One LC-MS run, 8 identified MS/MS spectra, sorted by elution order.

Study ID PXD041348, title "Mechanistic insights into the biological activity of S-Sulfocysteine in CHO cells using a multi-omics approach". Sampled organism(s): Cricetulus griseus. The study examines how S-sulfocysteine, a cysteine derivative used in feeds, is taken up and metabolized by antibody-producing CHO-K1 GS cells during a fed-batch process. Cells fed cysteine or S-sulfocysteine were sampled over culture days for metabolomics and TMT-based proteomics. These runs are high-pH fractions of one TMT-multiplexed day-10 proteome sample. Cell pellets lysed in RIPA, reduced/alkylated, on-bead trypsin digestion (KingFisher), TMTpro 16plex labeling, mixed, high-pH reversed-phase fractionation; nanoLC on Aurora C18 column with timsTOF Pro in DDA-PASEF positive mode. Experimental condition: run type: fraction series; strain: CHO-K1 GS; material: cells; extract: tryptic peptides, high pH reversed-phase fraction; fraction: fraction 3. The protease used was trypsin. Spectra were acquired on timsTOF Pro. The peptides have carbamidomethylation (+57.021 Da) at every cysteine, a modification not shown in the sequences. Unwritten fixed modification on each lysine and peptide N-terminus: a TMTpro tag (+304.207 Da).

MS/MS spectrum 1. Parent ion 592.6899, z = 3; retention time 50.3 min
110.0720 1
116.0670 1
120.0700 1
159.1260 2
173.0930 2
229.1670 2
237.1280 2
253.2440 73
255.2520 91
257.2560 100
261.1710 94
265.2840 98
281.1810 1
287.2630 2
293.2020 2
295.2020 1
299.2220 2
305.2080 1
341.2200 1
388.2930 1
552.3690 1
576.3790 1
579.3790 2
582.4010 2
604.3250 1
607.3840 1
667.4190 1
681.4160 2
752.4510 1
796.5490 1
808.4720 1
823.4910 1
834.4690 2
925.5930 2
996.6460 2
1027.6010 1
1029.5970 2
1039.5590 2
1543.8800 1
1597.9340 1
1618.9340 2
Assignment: KSEAAETK (prob. 90%)
Elemental formula: C59[13C]21H137N13[15N]6O24
Precursor mass error: -7.4 ppm
Bond coverage: 5 of 7
Source protein: MAP7 domain-containing protein 1 isoform X2 (Map7d1, A0A9J7FCK6)
Neutral mass: 1775.048 Da
Peak labels:
y2: 552.37
y3: 681.42
y4: 752.45
a2: 796.55
y5: 823.49
a3: 925.59
y7: 1039.56

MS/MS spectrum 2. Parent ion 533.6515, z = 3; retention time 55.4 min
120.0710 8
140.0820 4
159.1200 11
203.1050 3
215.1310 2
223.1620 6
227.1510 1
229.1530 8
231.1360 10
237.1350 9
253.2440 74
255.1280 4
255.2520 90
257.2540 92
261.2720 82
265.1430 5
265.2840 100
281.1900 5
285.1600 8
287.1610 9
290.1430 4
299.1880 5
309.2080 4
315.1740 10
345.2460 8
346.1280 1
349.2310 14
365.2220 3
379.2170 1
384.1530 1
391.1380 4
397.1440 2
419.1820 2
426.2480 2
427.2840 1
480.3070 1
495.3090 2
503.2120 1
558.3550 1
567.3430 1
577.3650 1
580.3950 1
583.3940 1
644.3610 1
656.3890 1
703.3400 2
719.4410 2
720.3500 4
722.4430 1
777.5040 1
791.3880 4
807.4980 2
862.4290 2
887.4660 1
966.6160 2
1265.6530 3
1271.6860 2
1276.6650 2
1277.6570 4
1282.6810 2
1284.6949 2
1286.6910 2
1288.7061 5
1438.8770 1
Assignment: KAASLTEDR (prob. 90%)
Elemental formula: C56[13C]14H121N15[15N]4O22
Precursor mass error: +2.6 ppm
Bond coverage: 6 of 8
Neutral mass: 1597.933 Da
Peak labels:
y2: 290.14
y3: 419.18
y4-NH3: 503.21
y6: 720.35
y7: 791.39
y8: 862.43
b4: 966.62

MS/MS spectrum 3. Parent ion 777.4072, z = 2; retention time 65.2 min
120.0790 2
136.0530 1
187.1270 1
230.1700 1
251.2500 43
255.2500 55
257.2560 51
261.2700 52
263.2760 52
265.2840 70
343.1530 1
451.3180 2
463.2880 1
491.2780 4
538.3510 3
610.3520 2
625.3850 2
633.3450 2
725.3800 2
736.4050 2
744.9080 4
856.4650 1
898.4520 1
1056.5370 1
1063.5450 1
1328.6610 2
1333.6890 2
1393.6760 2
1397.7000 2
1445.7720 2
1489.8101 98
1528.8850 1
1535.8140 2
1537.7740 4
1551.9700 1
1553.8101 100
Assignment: ADFSGM[Oxidation]SSK (prob. 90%)
Elemental formula: C54[13C]14H110N12[15N]4O22S
Precursor mass error: -3.5 ppm
Bond coverage: 5 of 8
Neutral mass: 1552.800 Da
Peak labels:
immonium F: 120.08
y1: 451.32
a2: 463.29
b2: 491.28
y2: 538.35
a3: 610.35
y3: 625.39
b4: 725.38
y6-H2O: 898.45
y7: 1063.55
p: 1553.81

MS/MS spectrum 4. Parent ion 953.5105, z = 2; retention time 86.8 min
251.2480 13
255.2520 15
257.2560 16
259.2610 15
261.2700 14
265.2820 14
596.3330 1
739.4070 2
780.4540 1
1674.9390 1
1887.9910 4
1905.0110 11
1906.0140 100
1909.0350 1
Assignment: QYALQCVQCK (prob. 90%)
Elemental formula: C70[13C]14H138N18[15N]4O23S2
Precursor mass error: -1.7 ppm
Bond coverage: 3 of 9
Source protein: Four and a half LIM domains 2 (Fhl2, G3H5P2)
Neutral mass: 1905.006 Da
Peak labels:
b2: 596.33
y3: 739.41
b4: 780.45
p: 1906.01

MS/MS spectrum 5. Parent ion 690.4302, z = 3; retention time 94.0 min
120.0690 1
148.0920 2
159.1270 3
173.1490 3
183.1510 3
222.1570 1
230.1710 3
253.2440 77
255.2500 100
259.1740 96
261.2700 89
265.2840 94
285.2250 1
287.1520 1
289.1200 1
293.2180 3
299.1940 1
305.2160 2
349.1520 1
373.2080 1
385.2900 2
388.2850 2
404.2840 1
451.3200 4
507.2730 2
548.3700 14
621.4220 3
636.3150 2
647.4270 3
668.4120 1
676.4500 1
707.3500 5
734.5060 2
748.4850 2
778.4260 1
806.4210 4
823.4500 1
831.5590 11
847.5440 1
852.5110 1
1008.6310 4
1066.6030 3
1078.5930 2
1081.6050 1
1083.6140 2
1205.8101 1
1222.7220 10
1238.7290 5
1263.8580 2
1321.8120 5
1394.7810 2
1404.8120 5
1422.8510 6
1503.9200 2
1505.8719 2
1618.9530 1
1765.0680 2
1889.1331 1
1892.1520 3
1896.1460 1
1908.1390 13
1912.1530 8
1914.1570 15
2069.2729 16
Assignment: SDEAVKPLGIK (prob. 90%)
Elemental formula: C75[13C]21H164N16[15N]6O26
Precursor mass error: -1.3 ppm
Bond coverage: 9 of 10
Neutral mass: 2068.269 Da
Peak labels:
y1: 451.32
b2: 507.27
y3: 621.42
b3: 636.32
b4: 707.35
y4: 734.51
a5: 778.43
b5: 806.42
y5: 831.56
b6: 1238.73
y6: 1263.86
b9: 1505.87
b10: 1618.95
p: 2069.27

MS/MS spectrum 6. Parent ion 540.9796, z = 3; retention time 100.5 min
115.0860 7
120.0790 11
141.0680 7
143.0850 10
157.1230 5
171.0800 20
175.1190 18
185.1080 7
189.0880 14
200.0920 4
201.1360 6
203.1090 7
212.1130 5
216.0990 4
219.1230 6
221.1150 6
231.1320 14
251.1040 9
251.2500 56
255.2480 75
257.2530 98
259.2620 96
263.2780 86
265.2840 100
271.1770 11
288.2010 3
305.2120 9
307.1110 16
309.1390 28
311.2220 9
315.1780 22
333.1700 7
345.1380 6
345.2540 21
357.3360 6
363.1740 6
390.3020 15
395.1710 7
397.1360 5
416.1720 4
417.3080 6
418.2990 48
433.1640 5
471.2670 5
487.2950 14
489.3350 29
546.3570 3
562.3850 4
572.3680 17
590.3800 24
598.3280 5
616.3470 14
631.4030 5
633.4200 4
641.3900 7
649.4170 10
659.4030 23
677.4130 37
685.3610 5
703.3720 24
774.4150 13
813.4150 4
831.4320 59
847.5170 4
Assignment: LATSLGASEQALR (prob. 99%)
Elemental formula: C63[13C]7H122N18[15N]2O23
Precursor mass error: +0.2 ppm
Bond coverage: 11 of 12
Neutral mass: 1619.917 Da
Peak labels:
y1: 175.12
int GAS: 216.10
y2-NH3: 271.18
y2: 288.20
cleaved tag: 305.21
int SEQ: 345.14
a1: 390.30
b1: 418.30
y4: 487.30
b2: 489.34
a3: 562.39
b3-H2O: 572.37
b3: 590.38
y5-H2O: 598.33
y5: 616.35
a4: 649.42
b4-H2O: 659.40
b4: 677.41
y6-H2O: 685.36
y6: 703.37
y7: 774.42
y8-H2O: 813.42
y8: 831.43
b6: 847.52

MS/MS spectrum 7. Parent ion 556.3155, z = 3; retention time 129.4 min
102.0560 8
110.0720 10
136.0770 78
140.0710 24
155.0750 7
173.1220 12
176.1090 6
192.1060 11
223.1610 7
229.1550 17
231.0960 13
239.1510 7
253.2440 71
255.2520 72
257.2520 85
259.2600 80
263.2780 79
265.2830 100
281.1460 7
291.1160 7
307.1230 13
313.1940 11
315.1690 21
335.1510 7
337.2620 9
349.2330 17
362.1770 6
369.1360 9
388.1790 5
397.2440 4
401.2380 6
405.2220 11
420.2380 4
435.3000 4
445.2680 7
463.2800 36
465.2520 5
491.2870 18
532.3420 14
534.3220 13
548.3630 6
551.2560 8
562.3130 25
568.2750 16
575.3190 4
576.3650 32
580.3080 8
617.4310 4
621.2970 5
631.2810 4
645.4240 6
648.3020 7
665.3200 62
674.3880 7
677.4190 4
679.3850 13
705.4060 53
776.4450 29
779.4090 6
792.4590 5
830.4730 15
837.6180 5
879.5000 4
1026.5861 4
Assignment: GTLEALLPYTER (prob. 99%)
Elemental formula: C69[13C]7H124N16[15N]2O23
Precursor mass error: -0.9 ppm
Bond coverage: 6 of 11
Source protein: Transducin beta-like protein 3 (Tbl3, A0A8C2MXF5)
Neutral mass: 1665.925 Da
Peak labels:
immonium E: 102.06
immonium Y: 136.08
y3-NH3: 388.18
b2-H2O: 445.27
b2: 463.28
a3: 548.36
y4: 568.28
b3: 576.37
y5-NH3: 648.30
y5: 665.32
b4: 705.41
b5: 776.45

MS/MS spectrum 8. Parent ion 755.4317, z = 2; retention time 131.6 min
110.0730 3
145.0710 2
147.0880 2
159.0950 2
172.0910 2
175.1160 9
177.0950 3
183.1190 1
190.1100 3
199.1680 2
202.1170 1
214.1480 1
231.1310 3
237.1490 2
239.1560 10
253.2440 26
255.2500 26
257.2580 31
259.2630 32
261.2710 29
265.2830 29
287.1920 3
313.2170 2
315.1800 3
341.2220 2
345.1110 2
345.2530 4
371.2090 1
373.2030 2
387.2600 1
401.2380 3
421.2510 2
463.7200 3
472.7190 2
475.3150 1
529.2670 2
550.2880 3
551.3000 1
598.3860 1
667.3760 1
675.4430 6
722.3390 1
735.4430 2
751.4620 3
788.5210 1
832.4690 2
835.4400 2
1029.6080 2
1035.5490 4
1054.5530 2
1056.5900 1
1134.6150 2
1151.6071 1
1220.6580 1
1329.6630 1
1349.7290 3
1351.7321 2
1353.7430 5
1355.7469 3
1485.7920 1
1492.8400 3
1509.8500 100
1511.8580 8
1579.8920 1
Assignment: AVSILGDEVFR (prob. 90%)
Elemental formula: C62[13C]7H113N15[15N]2O20
Precursor mass error: -2.3 ppm
Bond coverage: 7 of 10
Neutral mass: 1508.849 Da
Peak labels:
y1: 175.12
y3: 421.25
b2: 475.32
y4: 550.29
b4: 675.44
y6: 722.34
b5: 788.52
y7: 835.44
y9: 1035.55
y10: 1134.62
p: 1509.85